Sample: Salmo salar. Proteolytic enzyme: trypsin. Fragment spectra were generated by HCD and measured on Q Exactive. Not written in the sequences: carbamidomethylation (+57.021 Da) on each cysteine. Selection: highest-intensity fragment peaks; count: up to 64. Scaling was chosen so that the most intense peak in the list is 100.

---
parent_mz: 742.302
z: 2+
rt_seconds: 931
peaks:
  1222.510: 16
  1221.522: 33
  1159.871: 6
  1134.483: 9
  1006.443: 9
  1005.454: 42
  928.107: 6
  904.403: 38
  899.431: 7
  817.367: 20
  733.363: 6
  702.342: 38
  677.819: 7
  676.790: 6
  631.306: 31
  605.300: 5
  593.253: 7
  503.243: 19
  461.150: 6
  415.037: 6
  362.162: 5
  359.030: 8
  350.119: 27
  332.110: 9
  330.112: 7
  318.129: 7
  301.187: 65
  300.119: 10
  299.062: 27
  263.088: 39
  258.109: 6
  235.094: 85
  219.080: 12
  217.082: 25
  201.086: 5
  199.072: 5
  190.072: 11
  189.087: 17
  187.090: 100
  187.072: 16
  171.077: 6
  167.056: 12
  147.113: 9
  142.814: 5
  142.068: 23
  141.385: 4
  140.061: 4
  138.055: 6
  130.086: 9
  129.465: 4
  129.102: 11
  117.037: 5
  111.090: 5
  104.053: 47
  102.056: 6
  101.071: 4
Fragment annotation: 102.06 (imm. E), 104.05 (imm. M), 129.10 (y1-H2O+), 130.09 (y1-NH3+), 147.11 (y1+), 171.08 (int. TS-H2O), 187.07 (int. DA), 189.09 (int. TS), 199.07 (int. SE-H2O), 217.08 (int. SE), 219.08 (int. MS), 235.09 (a2+), 263.09 (b2+), 300.12 (int. SET-H2O), 301.19 (y3+), 318.13 (int. SET), 332.11 (b3-H2O+), 350.12 (b3+), 461.15 (b4-H2O+), 503.24 (y5+), 631.31 (y7+), 676.79 (y14++), 702.34 (y8+), 817.37 (y9+), 904.40 (y10+), 1005.45 (y11+), 1134.48 (y12+), 1221.52 (y13+)
Proposed peptides:
1) MMSETSDAGASDGPK	99%
Modified residues: none | Formula: C57H94N16O26S2 | Explained intensity: 67% | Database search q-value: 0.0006 | Protein match: Alpha-2-macroglobulin (LOC106580937, A0ABM3DLD8) | Location: 742-756 | Residues the ladder does not order: G9-A10, S11-D12, G13-P14